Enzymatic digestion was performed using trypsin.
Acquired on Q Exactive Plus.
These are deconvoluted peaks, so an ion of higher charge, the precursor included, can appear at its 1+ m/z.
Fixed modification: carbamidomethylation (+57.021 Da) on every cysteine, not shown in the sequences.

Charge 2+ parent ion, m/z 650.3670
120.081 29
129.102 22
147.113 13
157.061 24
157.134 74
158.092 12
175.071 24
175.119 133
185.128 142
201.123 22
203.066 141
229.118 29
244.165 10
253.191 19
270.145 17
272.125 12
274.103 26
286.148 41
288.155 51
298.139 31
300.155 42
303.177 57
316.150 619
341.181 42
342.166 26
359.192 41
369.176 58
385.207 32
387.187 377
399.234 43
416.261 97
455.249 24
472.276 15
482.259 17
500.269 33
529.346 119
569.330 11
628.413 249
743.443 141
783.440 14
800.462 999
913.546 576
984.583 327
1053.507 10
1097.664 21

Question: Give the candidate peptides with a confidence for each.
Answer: {"SDLALGDVILQR": "99%"}

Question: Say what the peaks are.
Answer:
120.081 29 none
129.102 22 none
147.113 13 none
157.061 24 none
157.134 74 internal LA-28
158.092 12 y1-17
175.071 24 a2
175.119 133 y1
185.128 142 internal LA
201.123 22 internal DL-28
203.066 141 b2
229.118 29 internal DL
244.165 10 none
253.191 19 none
270.145 17 none
272.125 12 internal GDV
274.103 26 none
286.148 41 y2-17
288.155 51 a3
298.139 31 b3-18
300.155 42 internal DLA
303.177 57 y2
316.150 619 b3
341.181 42 none
342.166 26 none
359.192 41 a4
369.176 58 b4-18
385.207 32 internal LGDV
387.187 377 b4
399.234 43 y3-17
416.261 97 y3
455.249 24 none
472.276 15 a5
482.259 17 b5-18
500.269 33 b5
529.346 119 y4
569.330 11 none
628.413 249 y5
743.443 141 y6
783.440 14 y7-17
800.462 999 y7
913.546 576 y8
984.583 327 y9
1053.507 10 none
1097.664 21 y10

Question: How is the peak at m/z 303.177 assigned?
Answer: Assignment for m/z 303.177: y2, i.e. the last 2 residues (QR), charge 1+.

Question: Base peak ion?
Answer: The peak at m/z 800.462 comes from y7, that is, the last 7 residues (GDVILQR), charge 1+.

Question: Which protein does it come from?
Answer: Lysine biosynthesis enzyme (lysX2, A0A060HKA9), residues 47 to 58.

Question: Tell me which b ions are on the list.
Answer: b2, b3, b4 and b5.